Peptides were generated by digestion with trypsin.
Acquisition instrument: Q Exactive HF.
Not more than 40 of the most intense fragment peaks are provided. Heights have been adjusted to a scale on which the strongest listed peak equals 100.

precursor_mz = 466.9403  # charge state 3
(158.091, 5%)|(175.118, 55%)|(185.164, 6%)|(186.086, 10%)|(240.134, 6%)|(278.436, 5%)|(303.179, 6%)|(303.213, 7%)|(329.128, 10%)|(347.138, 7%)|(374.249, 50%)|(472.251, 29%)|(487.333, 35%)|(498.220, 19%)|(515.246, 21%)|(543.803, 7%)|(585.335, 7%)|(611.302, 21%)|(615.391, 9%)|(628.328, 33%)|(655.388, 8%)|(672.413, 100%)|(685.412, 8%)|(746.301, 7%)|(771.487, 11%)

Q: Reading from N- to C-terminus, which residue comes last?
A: Arginine, written R.

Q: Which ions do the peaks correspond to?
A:
* 175.12 = y(1) +R
* 303.21 = y(2) +K
* 374.25 = y(3) +A
* 487.33 = y(4) +I
* 615.39 = y(5) +Q
* 672.41 = y(6) +G
* 771.49 = y(7) +V
* 515.25 = b(4)
* 628.33 = b(5) +L
* 158.09 = y(1)-NH3
* 655.39 = y(6)-NH3
* 240.13 = b(2)-H2O
* 498.22 = b(4)-NH3
* 611.30 = b(5)-NH3
* 186.09 = int(GQ)

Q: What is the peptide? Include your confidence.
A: KEEQLVGQIAKR, confident, 99%

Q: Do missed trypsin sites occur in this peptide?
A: 2 left uncut: after K1 and K11.

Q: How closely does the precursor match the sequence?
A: The m/z should be 466.9403 in theory, so the error is 0.0 ppm.